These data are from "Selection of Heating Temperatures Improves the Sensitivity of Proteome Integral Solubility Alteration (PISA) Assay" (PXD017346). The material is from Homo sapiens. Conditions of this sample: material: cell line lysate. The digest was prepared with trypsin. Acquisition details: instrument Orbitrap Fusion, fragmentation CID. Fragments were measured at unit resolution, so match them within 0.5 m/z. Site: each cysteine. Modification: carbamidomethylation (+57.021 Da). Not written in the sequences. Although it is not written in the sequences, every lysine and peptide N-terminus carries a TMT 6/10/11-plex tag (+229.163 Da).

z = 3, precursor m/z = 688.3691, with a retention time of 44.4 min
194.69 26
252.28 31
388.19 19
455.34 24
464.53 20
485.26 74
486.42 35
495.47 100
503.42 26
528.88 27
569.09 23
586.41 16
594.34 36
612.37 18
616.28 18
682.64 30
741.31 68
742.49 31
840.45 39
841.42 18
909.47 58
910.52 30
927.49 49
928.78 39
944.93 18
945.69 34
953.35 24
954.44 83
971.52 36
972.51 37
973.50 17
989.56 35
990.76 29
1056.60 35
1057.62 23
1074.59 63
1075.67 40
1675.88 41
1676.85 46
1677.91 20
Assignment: YSNFVSFPLYLN(deam)GRR (confident, 98%)
Modifications: deamidation on N12
Theoretical neutral mass: 2062.0839 Da
Intensity explained: 70%
Bond coverage: 10 of 14
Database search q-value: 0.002
Protein match: Heat shock protein 75 kDa, mitochondrial (TRAP1, Q12931)
Location: 277-291
Organism: Homo sapiens
Neutral mass: 2062.085 Da
Explained peaks: 495.47 y8^2+, 485.26 y4-H2O, 741.31 b4, 1074.59 b7, 909.47 b6-H2O, 927.49 b6, 1676.85 b12 13C, 1675.88 b12, 1075.67 b7 13C, 840.45 b5, 594.34 b3, 989.56 y8, 252.28 y4^2+, 742.49 b4 13C, 682.64 p-H2O^3+, 910.52 b6-H2O 13C, 528.88 b7-H2O^2+ or y13^3+, 194.69 y3^2+, 503.42 y4, 569.09 y9^2+, 464.53 b6^2+, 388.19 y3, 612.37 y10^2+, 616.28 y5, 944.93 b14^2+, 841.42 b5 13C, 586.41 b8^2+